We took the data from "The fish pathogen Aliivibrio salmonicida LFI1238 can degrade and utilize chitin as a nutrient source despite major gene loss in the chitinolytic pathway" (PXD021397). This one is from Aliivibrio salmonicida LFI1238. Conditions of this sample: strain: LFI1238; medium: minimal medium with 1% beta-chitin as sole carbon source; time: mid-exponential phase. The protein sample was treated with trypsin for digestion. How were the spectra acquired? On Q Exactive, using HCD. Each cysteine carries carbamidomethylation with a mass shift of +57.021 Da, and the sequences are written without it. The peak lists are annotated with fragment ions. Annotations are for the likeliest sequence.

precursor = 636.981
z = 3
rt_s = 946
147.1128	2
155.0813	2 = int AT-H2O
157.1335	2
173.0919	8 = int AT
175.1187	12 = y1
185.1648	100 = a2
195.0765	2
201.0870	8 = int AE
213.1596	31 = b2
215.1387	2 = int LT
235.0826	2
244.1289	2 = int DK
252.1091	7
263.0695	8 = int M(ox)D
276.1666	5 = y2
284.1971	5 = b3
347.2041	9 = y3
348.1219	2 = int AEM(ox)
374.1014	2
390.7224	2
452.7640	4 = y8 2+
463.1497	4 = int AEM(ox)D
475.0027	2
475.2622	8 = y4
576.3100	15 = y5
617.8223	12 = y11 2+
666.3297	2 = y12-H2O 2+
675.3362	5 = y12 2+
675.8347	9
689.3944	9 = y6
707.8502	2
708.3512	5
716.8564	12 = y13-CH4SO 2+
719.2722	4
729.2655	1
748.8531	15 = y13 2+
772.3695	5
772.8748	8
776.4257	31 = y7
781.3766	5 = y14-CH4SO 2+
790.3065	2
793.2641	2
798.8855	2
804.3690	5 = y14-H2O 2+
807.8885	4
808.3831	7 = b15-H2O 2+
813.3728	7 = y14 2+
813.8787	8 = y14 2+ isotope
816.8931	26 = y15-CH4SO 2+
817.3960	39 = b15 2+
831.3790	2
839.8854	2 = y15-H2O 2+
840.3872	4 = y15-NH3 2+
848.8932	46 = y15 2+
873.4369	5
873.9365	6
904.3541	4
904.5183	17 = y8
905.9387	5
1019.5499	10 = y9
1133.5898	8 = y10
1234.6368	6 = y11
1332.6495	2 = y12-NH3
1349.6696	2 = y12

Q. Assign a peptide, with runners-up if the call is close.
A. VIAEM(ox)DTNDKSLTQATR, confident

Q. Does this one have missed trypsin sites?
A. 1, located after K10.

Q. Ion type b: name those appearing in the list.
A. b2, b3 and b15.

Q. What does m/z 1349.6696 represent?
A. m/z 1349.6696 is identified as y12, representing the last 12 residues (DTNDKSLTQATR), charge 1+.

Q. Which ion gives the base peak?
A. Assignment for m/z 185.1648: a2, i.e. the first 2 residues (VI), charge 1+, minus CO.